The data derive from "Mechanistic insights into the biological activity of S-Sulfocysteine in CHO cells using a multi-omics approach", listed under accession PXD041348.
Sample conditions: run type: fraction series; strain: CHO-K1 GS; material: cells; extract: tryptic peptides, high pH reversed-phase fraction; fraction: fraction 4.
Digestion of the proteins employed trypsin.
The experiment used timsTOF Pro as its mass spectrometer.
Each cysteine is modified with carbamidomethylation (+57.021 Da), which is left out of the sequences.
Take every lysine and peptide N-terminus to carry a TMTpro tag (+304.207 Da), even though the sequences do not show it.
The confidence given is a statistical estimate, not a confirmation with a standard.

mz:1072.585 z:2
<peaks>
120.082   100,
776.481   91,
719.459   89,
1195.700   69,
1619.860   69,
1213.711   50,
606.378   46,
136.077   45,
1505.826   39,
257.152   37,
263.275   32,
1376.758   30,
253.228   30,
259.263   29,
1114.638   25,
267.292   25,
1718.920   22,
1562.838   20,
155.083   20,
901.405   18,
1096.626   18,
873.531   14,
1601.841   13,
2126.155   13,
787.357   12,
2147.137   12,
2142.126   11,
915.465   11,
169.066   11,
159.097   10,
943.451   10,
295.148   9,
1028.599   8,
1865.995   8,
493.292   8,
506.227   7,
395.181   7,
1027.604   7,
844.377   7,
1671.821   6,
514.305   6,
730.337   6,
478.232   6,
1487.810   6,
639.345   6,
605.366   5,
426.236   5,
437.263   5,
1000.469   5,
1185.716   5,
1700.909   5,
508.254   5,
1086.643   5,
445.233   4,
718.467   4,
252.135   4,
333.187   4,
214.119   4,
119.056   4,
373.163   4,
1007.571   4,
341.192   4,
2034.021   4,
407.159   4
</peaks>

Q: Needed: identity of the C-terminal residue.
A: Leucine or isoleucine [L/I].

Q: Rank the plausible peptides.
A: STILGPPGSVYEGGVFFL [almost certain]

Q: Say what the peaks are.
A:
y3	426.24
y6	639.35
b2	493.29
b3	606.38
b4	719.46
b5	776.48
b6	873.53
b8	1027.60
b9	1114.64
b10	1213.71
b11	1376.76
b12	1505.83
b13	1562.84
b14	1619.86
b15	1718.92
b16	1866.00
b9-H2O	1096.63
b10-H2O	1195.70
b12-H2O	1487.81
b14-H2O	1601.84
b15-H2O	1700.91
a9	1086.64
a10	1185.72
GGV internal	214.12
GPP internal	252.14
immonium F	120.08
immonium Y	136.08
b8 isotope	1028.60

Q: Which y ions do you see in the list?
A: y3 and y6.

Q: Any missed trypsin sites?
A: No, none.